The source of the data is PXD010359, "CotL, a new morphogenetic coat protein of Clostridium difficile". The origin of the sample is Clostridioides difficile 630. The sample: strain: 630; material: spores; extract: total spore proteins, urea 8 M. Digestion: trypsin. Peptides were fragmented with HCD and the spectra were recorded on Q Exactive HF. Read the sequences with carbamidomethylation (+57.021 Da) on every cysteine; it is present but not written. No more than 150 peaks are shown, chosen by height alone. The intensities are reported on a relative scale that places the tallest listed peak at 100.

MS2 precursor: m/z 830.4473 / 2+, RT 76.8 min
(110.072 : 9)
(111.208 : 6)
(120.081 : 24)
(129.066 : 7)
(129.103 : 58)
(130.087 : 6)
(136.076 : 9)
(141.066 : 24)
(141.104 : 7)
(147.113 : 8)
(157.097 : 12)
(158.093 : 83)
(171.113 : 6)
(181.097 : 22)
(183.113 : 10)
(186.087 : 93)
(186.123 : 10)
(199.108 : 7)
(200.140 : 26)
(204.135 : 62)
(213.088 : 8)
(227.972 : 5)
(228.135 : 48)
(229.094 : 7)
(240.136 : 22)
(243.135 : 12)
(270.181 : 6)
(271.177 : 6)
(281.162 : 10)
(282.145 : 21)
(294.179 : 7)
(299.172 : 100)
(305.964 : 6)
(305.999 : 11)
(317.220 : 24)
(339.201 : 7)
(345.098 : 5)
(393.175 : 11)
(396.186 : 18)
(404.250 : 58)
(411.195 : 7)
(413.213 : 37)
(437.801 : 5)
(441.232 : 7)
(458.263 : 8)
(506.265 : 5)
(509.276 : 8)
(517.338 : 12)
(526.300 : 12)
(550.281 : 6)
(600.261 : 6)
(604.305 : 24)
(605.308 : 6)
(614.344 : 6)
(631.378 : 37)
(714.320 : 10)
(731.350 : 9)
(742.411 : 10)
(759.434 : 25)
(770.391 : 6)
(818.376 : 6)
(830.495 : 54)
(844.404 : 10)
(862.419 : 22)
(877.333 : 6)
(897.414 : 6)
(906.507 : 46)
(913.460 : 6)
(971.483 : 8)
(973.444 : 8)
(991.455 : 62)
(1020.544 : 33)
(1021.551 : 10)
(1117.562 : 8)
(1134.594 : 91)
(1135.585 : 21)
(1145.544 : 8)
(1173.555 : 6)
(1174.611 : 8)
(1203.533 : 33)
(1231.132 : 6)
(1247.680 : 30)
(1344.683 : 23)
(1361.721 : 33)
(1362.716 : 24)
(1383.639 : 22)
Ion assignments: [(147.113, "y1 +K"), (204.135, "y2 +G"), (317.220, "y3 +L"), (404.250, "y4 +S"), (517.338, "y5 +L"), (631.378, "y6 +N"), (759.434, "y7 +Q"), (906.507, "y8 +F"), (1020.544, "y9 +N"), (1134.594, "y10 +N"), (1247.680, "y11 +I"), (1361.721, "y12 +N"), (186.087, "b2 +NA"), (299.172, "b3 +L"), (413.213, "b4 +N"), (526.300, "b5 +I"), (129.103, "y1-H2O"), (130.087, "y1-NH3"), (186.123, "y2-H2O"), (614.344, "y6-NH3"), (742.411, "y7-NH3"), (1117.562, "y10-NH3"), (1344.683, "y12-NH3"), (281.162, "b3-H2O"), (282.145, "b3-NH3"), (396.186, "b4-NH3"), (509.276, "b5-NH3"), (158.093, "a2"), (271.177, "a3"), (171.113, "int(LG)"), (200.140, "int(LN-CO)"), (228.135, "int(LN)"), (229.094, "int(NN)"), (120.081, "F immonium"), (1021.551, "y9 iso1"), (1362.716, "y12 iso1")]
Proposed sequence: NALNINNFQNLSLGK (0.99)
Mods: none
Mass error: +3.6 ppm
Matched intensity: 65%
Backbone bonds with an ion: 13 of 14
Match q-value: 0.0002
Organism: Clostridioides difficile
Neutral mass: 1658.880 Da